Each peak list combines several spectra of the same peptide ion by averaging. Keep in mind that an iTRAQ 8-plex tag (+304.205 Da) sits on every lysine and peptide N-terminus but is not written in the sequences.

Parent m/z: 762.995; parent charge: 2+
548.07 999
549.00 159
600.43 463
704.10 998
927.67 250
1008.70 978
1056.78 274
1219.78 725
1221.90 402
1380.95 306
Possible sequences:
- VLTILTEK, probability 0.60
Explained peaks:
m/z 1008.70: y6
m/z 600.43: b3-H2O
m/z 927.67: b6-H2O
m/z 1056.78: b7-H2O

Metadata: The sample comes from Arabidopsis thaliana. Ion dissociation was performed by CID. MS2 resolution: low (0.5 m/z tolerance).